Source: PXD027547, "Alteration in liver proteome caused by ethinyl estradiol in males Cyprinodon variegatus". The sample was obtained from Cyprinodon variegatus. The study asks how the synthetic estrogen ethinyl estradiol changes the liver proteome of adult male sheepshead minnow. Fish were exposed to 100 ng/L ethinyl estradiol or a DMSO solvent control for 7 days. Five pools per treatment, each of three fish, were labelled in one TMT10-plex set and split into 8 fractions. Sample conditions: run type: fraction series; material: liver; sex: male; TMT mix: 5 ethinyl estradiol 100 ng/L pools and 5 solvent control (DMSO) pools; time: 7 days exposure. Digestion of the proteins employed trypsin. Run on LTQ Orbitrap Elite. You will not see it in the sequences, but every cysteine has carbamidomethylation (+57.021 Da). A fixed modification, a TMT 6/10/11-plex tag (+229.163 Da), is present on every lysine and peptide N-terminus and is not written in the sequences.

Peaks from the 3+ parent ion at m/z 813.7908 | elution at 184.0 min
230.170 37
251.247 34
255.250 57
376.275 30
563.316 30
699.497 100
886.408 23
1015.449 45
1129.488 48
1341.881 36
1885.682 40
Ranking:
1. WFYCENLGTQLVPIIK - 90%
Mods: only the fixed ones; Chemical formula: C110[13C]8H181N23[15N]2O28S; Calculated mass: 2438.3438 Da; Share of listed intensity explained: 65%; Bond coverage: 6 of 15; Protein match: 3-hydroxyanthranilate 3,4-dioxygenase (HAAO, A0A3Q2D658)
Identified fragments: 376.275 [y1 +K], 699.497 [y4 +PII], 563.316 [b2 +WF], 886.408 [b4 +YC], 1015.449 [b5 +E], 1129.488 [b6 +N], 230.170 [intact tag]